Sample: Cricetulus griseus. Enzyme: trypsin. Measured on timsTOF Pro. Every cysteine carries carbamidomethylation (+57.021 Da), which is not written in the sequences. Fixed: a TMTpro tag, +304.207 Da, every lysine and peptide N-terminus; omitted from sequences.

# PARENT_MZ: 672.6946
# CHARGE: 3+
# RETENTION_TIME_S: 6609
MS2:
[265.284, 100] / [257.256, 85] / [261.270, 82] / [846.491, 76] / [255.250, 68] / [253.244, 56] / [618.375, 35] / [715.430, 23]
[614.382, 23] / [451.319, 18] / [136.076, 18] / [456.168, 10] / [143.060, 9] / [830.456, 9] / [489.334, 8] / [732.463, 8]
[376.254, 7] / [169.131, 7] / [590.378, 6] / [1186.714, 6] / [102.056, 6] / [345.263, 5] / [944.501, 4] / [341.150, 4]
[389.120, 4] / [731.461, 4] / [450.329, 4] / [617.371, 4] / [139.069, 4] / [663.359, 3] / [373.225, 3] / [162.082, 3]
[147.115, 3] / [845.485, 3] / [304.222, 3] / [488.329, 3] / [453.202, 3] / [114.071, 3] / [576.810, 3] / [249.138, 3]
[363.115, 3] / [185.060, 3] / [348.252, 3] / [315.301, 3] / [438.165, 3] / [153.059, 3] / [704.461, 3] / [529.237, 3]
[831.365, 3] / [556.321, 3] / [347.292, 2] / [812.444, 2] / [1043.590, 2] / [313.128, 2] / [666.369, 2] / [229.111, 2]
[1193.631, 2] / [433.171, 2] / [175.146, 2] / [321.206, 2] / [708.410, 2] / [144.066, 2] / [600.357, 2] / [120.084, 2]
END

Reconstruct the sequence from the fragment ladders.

The precursor appears at m/z 672.6946 with charge 3+; its neutral mass is 2015.062 Da.

y series, C-terminal residue first, counted from water plus a proton (19.018):
y1 451.319: +432.301 = K(+304.21)
y2 614.382: +163.063 = Y
y3 715.430: +101.048 = T
y4 830.456: +115.026 = D
y5 944.501: +114.045 = N
How far from the last y ion to MH+? 1071.57 = unidentified residues

b series, reading in from the N-terminus, initial value a proton (1.007):
b1 376.254: +375.247 = A with the terminal +304.21
b2 489.334: +113.080 = L/I
b3 618.375: +129.041 = E
b4 731.461: +113.086 = L/I
b5 846.491: +115.030 = D

Given the precursor mass, the b ion at 846.491 and the y ion at 944.501 break bonds that are 226.08 apart: a gap that fits E + P (order open)

That gives ALELD{226.08}NDTYK; these steps do not settle the rest. L = Leu or Ile.

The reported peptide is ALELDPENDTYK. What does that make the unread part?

226.08 = PE (calculated 226.095)
Whole peptide: calculated 2015.071 Da, measured 2015.062.

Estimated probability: 99%
Interpreted peaks: 451.319 = y1 +K | 614.382 = y2 +Y | 715.430 = y3 +T | 830.456 = y4 +D | 944.501 = y5 +N | 376.254 = b1 +A | 489.334 = b2 +L | 618.375 = b3 +E | 731.461 = b4 +L | 846.491 = b5 +D | 812.444 = y4-H2O | 348.252 = a1 | 590.378 = a3 | 456.168 = internal-DPEN | 102.056 = immonium E | 136.076 = immonium Y